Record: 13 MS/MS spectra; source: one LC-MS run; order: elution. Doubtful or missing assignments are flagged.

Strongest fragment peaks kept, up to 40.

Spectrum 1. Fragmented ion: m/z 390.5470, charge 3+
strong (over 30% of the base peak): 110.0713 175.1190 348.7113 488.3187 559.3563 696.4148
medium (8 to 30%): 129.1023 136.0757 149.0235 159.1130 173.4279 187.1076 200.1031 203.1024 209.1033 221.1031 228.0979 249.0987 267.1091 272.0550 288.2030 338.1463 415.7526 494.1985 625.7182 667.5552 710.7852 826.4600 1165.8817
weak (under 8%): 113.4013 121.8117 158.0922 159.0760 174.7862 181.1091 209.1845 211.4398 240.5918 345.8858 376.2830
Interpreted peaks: {"110.07": "immonium H", "158.09": "y1-NH3", "159.08": "GT internal", "159.11": "a2", "175.12": "y1", "181.11": "HA-CO internal", "187.11": "b2", "209.10": "HA internal", "249.10": "EH-H2O internal", "267.11": "EH internal", "288.20": "y2", "338.15": "EHA internal", "348.71": "y6++", "488.32": "y4", "559.36": "y5", "696.41": "y6"}
Assignment: VSGTEHASILR, probability 95%
Order not shown by the fragments: V1-S2, G3-E5, S8-I9

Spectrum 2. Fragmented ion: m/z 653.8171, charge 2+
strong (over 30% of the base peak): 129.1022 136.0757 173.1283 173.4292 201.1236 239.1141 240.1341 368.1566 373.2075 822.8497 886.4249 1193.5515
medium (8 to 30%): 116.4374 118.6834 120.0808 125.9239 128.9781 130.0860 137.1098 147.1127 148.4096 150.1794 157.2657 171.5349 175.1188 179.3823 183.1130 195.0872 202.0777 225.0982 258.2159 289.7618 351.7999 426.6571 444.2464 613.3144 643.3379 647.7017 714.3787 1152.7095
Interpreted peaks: {"129.10": "y1-H2O", "130.09": "y1-NH3", "136.08": "immonium Y", "147.11": "y1", "173.13": "a2", "183.11": "b2-H2O", "201.12": "b2", "240.13": "b3-H2O", "373.21": "y3", "444.25": "y4", "643.34": "y6", "714.38": "y7", "886.42": "y9", "1193.55": "y12"}
Assignment: ISGYGDAAQAPEK, probability 99%
Order not shown by the fragments: G3-Y4, G5-D6, A8-Q9, P11-E12

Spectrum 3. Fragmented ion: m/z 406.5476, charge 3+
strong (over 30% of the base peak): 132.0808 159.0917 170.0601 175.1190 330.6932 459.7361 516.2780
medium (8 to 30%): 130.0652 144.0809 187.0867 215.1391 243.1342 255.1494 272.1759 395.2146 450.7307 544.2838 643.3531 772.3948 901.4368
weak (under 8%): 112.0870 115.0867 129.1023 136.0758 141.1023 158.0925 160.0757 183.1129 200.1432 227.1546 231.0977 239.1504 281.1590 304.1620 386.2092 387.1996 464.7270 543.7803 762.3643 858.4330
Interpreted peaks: {"112.09": "immonium R-NH3", "158.09": "y1-NH3", "159.09": "immonium W", "175.12": "y1", "215.14": "IE-CO internal", "231.10": "TE internal", "243.13": "IE internal", "272.18": "a2", "281.16": "y4++", "304.16": "y2", "330.69": "y5++", "386.21": "y6-H2O++", "387.20": "y3-H2O", "395.21": "y6++", "450.73": "y7-H2O++", "459.74": "y7++", "516.28": "y8++", "544.28": "y4-NH3", "643.35": "y5-NH3", "772.39": "y6-NH3", "901.44": "y7-NH3"}
Assignment: WIEEVRTER, probability 99%
Order not shown by the fragments: R6-T7

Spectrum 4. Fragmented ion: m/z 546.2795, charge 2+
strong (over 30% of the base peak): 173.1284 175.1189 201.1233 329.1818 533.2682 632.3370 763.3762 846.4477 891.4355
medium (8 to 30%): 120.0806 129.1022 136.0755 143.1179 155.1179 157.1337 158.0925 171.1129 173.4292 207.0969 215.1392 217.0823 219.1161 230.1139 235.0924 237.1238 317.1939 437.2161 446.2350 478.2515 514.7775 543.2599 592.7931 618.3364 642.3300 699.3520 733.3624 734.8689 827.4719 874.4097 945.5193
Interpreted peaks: no ion series assigned
Assignment: no peptide assigned

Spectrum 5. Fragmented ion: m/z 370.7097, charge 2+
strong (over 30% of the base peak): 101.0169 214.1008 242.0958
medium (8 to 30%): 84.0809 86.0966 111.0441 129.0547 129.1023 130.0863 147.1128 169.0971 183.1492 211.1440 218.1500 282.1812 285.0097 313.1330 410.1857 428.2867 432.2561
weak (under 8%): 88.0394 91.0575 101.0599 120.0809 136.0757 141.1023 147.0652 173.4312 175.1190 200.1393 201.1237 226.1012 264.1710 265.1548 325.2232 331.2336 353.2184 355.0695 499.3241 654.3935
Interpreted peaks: no ion series assigned
Assignment: unknown

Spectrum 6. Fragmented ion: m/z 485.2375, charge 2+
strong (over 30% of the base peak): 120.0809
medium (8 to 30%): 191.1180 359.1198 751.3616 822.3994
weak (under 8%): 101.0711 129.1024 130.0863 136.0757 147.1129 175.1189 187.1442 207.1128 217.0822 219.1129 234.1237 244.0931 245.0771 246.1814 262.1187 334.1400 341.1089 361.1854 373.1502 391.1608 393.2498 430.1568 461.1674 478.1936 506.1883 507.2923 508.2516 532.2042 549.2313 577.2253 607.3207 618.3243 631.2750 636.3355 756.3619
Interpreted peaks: no ion series assigned
Assignment: unknown

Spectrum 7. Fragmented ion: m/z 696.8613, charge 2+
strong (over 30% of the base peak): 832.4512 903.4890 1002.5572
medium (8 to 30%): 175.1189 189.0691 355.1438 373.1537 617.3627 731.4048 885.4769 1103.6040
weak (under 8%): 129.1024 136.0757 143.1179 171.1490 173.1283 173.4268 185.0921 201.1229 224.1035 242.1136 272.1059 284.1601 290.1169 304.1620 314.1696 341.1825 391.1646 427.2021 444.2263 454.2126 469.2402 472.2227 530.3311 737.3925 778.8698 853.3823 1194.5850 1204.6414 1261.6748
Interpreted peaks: {"175.12": "y1", "272.11": "b3-H2O", "290.12": "b3", "304.16": "y2", "373.15": "b4-H2O", "391.16": "b4", "1002.56": "y8", "1103.60": "y9", "1261.67": "y11"}
Assignment: MASTLEKVTQER, probability 85% / other, probability 15%
Order not shown by the fragments: A2-S3, L5-Q10

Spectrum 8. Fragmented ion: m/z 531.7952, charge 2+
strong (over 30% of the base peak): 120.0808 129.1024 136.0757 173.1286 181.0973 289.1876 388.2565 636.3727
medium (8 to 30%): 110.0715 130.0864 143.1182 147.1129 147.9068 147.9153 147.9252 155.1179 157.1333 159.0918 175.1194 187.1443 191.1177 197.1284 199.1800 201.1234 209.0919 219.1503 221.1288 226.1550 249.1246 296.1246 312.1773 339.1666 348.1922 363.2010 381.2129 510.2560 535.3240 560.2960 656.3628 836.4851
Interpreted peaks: {"120.08": "immonium F", "129.10": "y1-H2O", "130.09": "y1-NH3", "147.11": "y1", "201.12": "y2-NH3", "209.09": "b2-H2O", "289.19": "y3", "296.12": "b3-H2O", "348.19": "TFV internal", "388.26": "y4", "510.26": "b5-H2O", "535.32": "y5", "636.37": "y6", "836.49": "y8"}
Assignment: EPSITFVAAK, probability 65% / EPSLTFVAAK, probability 30%
The I/L forms fit the peaks equally well.

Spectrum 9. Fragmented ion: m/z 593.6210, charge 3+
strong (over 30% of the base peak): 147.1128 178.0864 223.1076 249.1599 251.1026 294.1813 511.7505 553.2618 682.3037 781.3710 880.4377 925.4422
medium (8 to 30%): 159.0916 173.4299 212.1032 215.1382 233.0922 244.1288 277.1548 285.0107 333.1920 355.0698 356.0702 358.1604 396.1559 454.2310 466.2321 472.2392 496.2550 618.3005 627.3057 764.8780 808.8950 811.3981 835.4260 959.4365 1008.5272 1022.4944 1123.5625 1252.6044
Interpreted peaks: no ion series assigned
Assignment: unassigned

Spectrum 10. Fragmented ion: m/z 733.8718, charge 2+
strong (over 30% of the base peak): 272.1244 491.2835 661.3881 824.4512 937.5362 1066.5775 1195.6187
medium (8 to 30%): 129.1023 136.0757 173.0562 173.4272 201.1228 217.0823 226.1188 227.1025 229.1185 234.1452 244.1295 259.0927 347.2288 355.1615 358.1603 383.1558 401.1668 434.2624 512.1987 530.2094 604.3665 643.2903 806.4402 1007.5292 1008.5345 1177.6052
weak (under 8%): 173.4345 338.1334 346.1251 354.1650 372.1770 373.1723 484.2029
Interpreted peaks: no ion series assigned
Assignment: none found

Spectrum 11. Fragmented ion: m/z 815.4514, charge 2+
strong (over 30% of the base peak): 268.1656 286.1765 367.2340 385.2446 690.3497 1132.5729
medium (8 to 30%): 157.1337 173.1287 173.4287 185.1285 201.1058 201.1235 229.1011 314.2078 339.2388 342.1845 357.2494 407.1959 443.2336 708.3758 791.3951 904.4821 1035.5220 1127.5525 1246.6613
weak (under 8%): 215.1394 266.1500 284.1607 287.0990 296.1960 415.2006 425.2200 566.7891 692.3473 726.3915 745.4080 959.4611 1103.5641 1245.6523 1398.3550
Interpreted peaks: {"157.13": "a2", "173.13": "TV-CO internal", "185.13": "b2", "201.11": "PM-CO internal", "201.12": "TV internal", "215.14": "IT internal", "229.10": "PM internal", "266.15": "PSV-H2O internal", "268.17": "b3-H2O", "284.16": "PSV internal", "286.18": "b3", "296.20": "ITV-H2O internal", "314.21": "ITV internal", "342.18": "IPM internal", "357.25": "a4", "367.23": "b4-H2O", "385.24": "b4", "407.20": "y3", "415.20": "PSVM internal", "443.23": "PMLT internal", "566.79": "y10++", "690.35": "y6", "791.40": "y7", "904.48": "y8", "1035.52": "y9", "1132.57": "y10", "1245.65": "y11"}
Assignment: AITVIPMLTPSVMEK, probability 99%
Order not shown by the fragments: A1-I2, P10-V12, M13-K15

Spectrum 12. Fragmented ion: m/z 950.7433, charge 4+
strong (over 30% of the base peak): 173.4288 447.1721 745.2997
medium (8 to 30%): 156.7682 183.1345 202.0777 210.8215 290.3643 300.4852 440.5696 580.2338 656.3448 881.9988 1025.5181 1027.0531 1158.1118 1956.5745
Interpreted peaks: no ion series assigned
Assignment: unassigned

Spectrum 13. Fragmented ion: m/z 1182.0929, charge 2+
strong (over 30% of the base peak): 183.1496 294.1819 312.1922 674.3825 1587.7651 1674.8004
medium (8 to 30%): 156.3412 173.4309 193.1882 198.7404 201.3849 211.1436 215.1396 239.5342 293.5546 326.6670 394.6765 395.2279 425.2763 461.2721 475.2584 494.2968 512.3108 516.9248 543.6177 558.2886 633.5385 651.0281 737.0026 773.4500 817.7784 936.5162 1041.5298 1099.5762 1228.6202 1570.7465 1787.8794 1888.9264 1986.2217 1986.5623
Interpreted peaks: no ion series assigned
Assignment: unknown

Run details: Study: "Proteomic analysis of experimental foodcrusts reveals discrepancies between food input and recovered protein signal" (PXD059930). Foodcrust extracted in 6 M GuHCl, reduced/alkylated (TCEP/CAA), SP3 bead clean-up, trypsin digestion, C18 ZipTip desalting; nanoLC C18 on Orbitrap Fusion, positive mode DDA top12, HCD. Proteolytic enzyme: trypsin. The instrument was Orbitrap Fusion, and the fragmentation method was HCD.